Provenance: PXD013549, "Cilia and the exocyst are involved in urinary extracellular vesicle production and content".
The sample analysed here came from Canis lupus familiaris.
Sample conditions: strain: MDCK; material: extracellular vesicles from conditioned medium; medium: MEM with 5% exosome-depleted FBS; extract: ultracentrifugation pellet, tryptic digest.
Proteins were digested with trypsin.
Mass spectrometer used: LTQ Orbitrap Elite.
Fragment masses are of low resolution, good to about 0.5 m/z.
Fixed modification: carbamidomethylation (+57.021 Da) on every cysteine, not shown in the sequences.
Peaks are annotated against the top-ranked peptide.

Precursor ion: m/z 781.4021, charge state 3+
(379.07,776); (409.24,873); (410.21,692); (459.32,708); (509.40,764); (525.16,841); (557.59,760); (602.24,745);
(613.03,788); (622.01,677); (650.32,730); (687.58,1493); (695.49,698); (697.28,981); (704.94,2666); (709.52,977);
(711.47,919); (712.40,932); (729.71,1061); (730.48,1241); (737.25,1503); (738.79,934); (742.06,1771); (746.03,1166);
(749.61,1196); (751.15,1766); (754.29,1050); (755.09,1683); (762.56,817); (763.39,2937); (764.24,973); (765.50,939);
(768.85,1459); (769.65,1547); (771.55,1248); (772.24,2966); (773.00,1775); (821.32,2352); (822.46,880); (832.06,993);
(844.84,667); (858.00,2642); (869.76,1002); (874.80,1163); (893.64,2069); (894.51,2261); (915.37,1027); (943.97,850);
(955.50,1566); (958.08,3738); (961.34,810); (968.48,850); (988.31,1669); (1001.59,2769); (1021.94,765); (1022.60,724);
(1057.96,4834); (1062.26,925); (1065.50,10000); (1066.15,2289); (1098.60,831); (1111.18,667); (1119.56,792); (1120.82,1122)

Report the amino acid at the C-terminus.
Arginine (R)

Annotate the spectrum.
y9 988.31, y13²⁺ 737.25, y14³⁺ 525.16, y16²⁺ 858.00, y17²⁺ 893.64, y18²⁺ 958.08, y19²⁺ 1021.94, y20²⁺ 1065.50, b10 968.48

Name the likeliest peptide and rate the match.
VLSQEAAAVVKEEGGDNDLIER
Confidence in the match: almost certain